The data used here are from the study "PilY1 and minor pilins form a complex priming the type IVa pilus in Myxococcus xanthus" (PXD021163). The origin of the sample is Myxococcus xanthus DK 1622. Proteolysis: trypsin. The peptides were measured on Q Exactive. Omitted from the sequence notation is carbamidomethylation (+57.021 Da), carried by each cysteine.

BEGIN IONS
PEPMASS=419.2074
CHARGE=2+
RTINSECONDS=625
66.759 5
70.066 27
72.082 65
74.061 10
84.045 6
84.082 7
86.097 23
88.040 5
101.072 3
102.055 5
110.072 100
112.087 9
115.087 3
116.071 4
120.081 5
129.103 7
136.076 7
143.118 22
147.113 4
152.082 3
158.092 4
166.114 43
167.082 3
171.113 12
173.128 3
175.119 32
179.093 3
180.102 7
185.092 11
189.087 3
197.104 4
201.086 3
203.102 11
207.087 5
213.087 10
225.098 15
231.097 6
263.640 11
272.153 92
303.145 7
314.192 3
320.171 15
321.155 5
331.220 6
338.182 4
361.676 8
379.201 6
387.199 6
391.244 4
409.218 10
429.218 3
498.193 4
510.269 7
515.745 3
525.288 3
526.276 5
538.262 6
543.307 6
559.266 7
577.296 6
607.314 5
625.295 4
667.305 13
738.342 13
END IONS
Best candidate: VAEEAYR
Match probability: 99%
Elemental formula: C36H56N10O13
Calculated mass: 836.4028 Da
Precursor error: -3.1 ppm
Matched intensity: 30%
Protein match: Winged helix DNA-binding domain-containing protein (MXAN_5528, Q1D102)
Protein's organism: Myxococcus xanthus
Measured neutral mass: 836.400 Da
Explained peaks: 175.119 [y1], 338.182 [y2], 409.218 [y3], 538.262 [y4], 667.305 [y5], 738.342 [y6], 171.113 [b2], 158.092 [y1-NH3], 320.171 [y2-H2O], 321.155 [y2-NH3], 143.118 [a2], 72.082 [imm V], 84.045 [imm E-H2O], 102.055 [imm E], 112.087 [imm R-NH3], 136.076 [imm Y]